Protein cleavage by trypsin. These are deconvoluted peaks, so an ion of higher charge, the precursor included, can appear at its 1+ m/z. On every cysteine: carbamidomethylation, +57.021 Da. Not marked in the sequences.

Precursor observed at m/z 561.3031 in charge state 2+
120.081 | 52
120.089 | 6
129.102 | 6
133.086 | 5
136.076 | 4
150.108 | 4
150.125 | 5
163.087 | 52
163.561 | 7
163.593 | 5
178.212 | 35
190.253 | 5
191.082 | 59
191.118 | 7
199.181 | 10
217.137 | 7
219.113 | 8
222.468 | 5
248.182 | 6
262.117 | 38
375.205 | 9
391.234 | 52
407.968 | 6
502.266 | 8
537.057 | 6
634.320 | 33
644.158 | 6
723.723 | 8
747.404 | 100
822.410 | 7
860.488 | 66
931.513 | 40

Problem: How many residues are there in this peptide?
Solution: Number of residues: 9.

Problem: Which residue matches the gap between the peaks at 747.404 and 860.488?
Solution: The interval measures 113.084 and matches leucine or isoleucine (L/I), residue mass 113.084.

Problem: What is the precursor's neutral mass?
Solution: That works out to 1120.592 Da: (m/z − 1.00728) × 2.

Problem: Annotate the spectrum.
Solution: 391.234 -> y3, 634.320 -> y5, 747.404 -> y6, 860.488 -> y7, 191.082 -> b1, 262.117 -> b2, 375.205 -> b3, 129.102 -> y1-H2O, 502.266 -> y4-H2O, 163.087 -> a1, 120.081 -> F immonium

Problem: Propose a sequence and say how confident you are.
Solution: [+43.0058]-FAIINEPFK (prob. 85%)

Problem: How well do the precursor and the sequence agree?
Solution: The calculated value is m/z 561.3031, and the resulting error is 0.0 ppm.

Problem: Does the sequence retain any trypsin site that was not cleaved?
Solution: Missed sites: 0.